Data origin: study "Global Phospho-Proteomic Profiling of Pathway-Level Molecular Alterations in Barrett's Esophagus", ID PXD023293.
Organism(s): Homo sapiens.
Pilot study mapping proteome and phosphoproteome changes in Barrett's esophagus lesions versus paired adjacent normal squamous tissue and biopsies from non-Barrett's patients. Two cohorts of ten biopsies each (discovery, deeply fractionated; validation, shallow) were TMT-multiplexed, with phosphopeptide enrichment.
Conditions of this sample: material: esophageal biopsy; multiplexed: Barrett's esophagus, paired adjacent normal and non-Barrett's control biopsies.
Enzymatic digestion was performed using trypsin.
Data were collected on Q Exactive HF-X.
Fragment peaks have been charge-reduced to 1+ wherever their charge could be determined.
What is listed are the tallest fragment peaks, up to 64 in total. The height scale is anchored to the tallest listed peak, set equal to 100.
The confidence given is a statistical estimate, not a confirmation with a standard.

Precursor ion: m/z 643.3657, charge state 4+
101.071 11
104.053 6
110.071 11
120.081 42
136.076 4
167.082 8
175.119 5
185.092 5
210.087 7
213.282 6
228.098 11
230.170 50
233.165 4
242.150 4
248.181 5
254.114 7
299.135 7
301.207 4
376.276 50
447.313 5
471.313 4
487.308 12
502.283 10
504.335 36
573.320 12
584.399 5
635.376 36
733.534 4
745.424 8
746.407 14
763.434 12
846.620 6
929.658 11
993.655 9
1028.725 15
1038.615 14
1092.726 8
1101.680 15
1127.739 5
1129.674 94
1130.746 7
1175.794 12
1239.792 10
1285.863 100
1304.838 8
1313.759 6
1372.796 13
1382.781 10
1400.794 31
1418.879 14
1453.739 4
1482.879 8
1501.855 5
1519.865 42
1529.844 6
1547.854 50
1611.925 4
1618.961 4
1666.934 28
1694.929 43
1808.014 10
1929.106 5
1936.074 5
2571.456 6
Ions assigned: y(1) = 376.276; y(2) = 504.335; y(3) = 635.376; y(4) = 763.434; b(1) = 301.207; b(3) = 502.283; b(4) = 573.320; b(7) = 1129.674; b(9) = 1313.759; b(10) = 1400.794; b(11) = 1547.854; b(12) = 1694.929; b(13) = 1808.014; b(14) = 1936.074; y(2)-NH3 = 487.308; y(4)-H2O = 745.424; y(4)-NH3 = 746.407; b(10)-H2O = 1382.781; b(11)-H2O = 1529.844; a(7) = 1101.680; a(10) = 1372.796; a(11) = 1519.865; a(12) = 1666.934; internal-PS-H2O = 167.082; internal-PS = 185.092; internal-LQ = 242.150; imm Q = 101.071; imm M = 104.053; imm F = 120.081; intact tag = 230.170
What it could be:
- [TMT6plex]-ASNAQAK[TMT6plex]PSSFFLQMQK[TMT6plex] (99%)
PTMs: a TMT 6/10/11-plex tag on the N-terminus, a TMT 6/10/11-plex tag on K7 and a TMT 6/10/11-plex tag on K17
Molecular formula: C107[13C]12H191N26[15N]3O31S
Measured neutral mass: 2569.434 Da
Stretches of unproven order: S2-N3, Q5-K7, P8-S9